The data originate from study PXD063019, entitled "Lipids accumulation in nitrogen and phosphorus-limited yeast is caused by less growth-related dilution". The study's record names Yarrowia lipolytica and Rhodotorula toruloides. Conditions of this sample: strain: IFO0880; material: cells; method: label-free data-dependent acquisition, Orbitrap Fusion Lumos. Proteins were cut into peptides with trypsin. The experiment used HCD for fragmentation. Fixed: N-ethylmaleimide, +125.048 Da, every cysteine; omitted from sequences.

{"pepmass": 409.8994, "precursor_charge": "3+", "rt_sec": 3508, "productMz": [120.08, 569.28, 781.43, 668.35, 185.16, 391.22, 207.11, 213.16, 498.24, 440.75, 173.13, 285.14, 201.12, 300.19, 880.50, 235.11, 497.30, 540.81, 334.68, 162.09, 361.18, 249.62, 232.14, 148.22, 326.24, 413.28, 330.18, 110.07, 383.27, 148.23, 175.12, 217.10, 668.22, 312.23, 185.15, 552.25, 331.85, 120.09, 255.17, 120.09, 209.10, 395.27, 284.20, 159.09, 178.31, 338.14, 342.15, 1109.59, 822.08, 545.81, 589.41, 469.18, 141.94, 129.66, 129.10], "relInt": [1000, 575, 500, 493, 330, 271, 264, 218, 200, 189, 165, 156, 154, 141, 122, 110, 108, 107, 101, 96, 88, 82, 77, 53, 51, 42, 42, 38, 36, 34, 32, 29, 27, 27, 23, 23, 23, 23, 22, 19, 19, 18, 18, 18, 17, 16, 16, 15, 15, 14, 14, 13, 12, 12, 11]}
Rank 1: FSLVLVAHEGR (99%)
PTMs: none | Formula: C56H90N16O15 | Monoisotopic mass: 1226.6772 Da | Error: -0.6 ppm | Backbone bonds with an ion: 10 of 10 | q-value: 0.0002 | Neutral mass: 1226.676 Da
Fragment matches: 110.07: imm H | 120.08: imm F | 173.13: SL-CO internal | 175.12: y1 | 185.16: LV-CO internal | 201.12: SL internal | 207.11: a2 | 209.10: AH internal | 213.16: LV internal | 217.10: b2-H2O | 232.14: y2 | 235.11: b2 | 249.62: y4^2 | 284.20: LVA internal | 285.14: y5^2 | 300.19: SLV internal | 312.23: VLV internal | 326.24: LVL internal | 330.18: b3-H2O | 334.68: y6^2 | 338.14: AHE internal | 361.18: y3 | 391.22: y7^2 | 413.28: SLVL internal | 440.75: y8^2 | 497.30: y9^2 | 498.24: y4 | 540.81: y10^2 | 552.25: y5-NH3 | 569.28: y5 | 668.35: y6 | 781.43: y7 | 880.50: y8